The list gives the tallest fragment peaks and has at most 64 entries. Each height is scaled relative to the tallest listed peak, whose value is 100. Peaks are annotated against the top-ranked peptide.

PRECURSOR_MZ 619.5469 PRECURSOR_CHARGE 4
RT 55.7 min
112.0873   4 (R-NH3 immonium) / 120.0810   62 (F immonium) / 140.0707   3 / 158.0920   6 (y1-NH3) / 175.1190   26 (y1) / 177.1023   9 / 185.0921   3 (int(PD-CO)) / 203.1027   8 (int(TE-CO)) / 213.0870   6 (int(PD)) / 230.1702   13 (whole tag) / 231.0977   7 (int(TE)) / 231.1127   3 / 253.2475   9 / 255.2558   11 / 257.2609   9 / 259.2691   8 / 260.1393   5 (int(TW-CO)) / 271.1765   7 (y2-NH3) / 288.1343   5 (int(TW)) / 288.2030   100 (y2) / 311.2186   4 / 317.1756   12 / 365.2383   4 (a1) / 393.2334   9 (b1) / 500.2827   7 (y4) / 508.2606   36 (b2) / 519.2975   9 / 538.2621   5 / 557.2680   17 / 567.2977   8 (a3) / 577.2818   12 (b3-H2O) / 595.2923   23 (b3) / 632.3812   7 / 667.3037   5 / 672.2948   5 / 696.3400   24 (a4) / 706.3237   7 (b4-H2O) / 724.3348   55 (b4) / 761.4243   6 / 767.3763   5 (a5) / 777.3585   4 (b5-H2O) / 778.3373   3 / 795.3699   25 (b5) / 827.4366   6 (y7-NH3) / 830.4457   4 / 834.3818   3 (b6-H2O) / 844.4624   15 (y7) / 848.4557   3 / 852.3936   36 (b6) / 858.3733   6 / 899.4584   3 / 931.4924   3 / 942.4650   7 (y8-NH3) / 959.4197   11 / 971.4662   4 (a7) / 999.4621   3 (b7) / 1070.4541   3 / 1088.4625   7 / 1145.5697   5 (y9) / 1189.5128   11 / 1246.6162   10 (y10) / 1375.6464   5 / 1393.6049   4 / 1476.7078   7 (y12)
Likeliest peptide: (+229.16)-YDSEAGFTETWDSTRPDLR [firm, 99%]
PTMs: a TMT 6/10/11-plex tag on the N-terminus | Elemental formula: C105[13C]4H160N27[15N]O38 | Monoisotopic mass: 2474.1553 Da | Mass error: +1.3 ppm | Source protein: Cupin type-1 domain-containing protein (KIW84_032049, A0A9D4XTC5) | Residues: 51-69

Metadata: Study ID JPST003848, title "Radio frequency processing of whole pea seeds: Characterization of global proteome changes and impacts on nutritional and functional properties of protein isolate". Material from Lathyrus oleraceus subsp. oleraceus was analysed. The sample: material: seed protein isolate. Enzymatic digestion was performed using trypsin. Spectrometer: Q Exactive.